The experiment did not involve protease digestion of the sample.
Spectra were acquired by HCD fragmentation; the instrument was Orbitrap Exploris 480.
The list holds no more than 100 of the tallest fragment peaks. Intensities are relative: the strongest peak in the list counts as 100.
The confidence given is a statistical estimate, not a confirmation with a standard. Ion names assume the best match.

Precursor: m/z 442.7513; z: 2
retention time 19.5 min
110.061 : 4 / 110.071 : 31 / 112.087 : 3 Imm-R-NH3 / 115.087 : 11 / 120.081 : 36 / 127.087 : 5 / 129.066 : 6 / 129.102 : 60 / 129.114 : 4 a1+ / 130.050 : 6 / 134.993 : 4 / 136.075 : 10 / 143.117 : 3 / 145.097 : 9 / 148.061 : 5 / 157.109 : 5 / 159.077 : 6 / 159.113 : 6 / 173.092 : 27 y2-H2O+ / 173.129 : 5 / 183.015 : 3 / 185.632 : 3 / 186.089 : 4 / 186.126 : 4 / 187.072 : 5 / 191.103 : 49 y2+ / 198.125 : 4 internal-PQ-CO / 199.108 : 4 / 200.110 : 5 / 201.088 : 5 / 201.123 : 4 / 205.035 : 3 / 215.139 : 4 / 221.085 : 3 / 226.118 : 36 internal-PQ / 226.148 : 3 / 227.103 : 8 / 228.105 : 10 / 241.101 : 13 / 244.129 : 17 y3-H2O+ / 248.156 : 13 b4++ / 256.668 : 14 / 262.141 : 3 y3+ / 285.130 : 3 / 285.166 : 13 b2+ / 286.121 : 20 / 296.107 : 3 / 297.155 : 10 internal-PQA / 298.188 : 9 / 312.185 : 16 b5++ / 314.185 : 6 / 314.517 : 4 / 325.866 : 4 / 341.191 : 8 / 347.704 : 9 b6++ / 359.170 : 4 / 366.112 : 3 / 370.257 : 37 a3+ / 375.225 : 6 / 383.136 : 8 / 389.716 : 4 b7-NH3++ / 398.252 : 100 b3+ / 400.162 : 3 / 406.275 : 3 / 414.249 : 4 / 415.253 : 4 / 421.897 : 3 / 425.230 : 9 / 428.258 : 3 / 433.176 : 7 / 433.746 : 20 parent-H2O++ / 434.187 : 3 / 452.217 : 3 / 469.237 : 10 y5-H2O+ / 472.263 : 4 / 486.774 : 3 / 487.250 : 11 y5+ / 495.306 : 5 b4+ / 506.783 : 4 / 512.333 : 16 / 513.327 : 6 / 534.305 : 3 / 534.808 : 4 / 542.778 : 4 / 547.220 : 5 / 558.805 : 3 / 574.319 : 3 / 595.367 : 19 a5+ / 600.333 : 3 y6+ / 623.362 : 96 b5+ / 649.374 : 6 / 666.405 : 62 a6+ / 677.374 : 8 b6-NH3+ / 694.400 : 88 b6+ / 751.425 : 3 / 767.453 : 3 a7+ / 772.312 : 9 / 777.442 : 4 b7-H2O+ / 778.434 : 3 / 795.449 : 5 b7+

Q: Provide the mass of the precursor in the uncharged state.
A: Evaluating 2 × (m/z − 1.00728) gives 883.488 Da.

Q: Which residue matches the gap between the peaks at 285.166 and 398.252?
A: The observed gap, 113.086, agrees with the residue mass of leucine or isoleucine (L/I), 113.084.

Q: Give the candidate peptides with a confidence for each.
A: RQIPQATA (prob. 0.99)

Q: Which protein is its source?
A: D-3-phosphoglycerate dehydrogenase (PHGDH, O43175, Homo sapiens), residues 119 to 126.

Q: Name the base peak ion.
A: For m/z 398.252, the assignment is b3+: the first 3 residues (RQI), charge 1+.

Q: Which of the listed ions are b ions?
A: b2, b3, b4, b5, b6 and b7.

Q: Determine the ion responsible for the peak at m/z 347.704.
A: Ion: b6++. m/z: 347.704. Corresponds to the first 6 residues (RQIPQA), charge 2+.